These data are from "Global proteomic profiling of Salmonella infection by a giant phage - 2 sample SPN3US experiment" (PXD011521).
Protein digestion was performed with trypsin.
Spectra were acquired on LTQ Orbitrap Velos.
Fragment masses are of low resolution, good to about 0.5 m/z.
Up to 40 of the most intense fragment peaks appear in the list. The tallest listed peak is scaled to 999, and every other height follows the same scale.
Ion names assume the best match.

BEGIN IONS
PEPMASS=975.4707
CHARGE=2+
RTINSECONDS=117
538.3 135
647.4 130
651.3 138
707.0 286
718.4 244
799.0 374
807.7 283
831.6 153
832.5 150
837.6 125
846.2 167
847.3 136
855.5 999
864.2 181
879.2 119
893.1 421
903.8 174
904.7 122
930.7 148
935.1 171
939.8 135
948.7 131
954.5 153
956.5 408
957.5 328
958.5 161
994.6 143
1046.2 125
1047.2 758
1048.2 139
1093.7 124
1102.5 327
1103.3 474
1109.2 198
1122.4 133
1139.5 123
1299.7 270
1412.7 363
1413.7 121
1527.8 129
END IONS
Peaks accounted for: 538.3 -> y5 | 651.3 -> y6 | 994.6 -> y9 | 1093.7 -> y10 | 956.5 -> b10 | 1299.7 -> b13 | 1412.7 -> b14 | 1527.8 -> b15 | 1413.7 -> b14 isotope
Peptide matches:
#1 AGVVASQ[Deamidated]DQVDDLLDSLGF (50%)
#2 AGVVASQDQ[Deamidated]VDDLLDSLGF (30%)
#3 other (20%)
Localization is not certain.